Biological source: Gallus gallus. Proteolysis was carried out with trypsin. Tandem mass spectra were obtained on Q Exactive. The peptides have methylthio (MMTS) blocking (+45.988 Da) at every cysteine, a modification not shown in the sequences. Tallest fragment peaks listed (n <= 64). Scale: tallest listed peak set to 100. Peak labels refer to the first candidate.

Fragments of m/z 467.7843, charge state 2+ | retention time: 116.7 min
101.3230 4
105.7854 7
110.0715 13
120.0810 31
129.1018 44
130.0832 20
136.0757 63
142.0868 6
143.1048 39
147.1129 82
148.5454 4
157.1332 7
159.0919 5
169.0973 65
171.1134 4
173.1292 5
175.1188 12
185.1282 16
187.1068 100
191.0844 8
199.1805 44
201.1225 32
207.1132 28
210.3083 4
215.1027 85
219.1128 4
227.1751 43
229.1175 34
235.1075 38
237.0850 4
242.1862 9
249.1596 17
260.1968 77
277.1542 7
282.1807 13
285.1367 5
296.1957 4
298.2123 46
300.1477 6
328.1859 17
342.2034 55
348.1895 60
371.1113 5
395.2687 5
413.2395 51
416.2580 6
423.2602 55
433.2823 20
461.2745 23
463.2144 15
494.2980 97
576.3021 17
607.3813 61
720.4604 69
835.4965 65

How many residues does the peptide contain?
Length: 8 residues.

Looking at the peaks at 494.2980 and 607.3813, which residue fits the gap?
The peaks are 113.0833 apart, matching leucine or isoleucine (L/I) with residue mass 113.0841.

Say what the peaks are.
y(1)-H2O 129.1018
imm Y 136.0757
y(1) 147.1129
internal IA-CO 157.1332
internal IA 185.1282
a(2) 187.1068
internal LI-CO 199.1805
internal DL-CO 201.1225
internal AY-CO 207.1132
b(2) 215.1027
internal LI 227.1751
internal DL 229.1175
internal AY 235.1075
y(2)-H2O 242.1862
internal YL-CO 249.1596
y(2) 260.1968
internal YL 277.1542
internal LIA 298.2123
b(3) 328.1859
internal DLI 342.2034
internal IAY 348.1895
internal DLIA 413.2395
y(3) 423.2602
internal LIAY 461.2745
y(4) 494.2980
y(5) 607.3813
y(6) 720.4604
y(7) 835.4965

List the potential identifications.
VDLIAYLK
Confidence: 99%
Close rivals: none

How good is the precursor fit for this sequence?
Using the theoretical m/z of 467.7840, one obtains an error of +0.6 ppm.

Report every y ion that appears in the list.
y1, y2, y3, y4, y5, y6 and y7.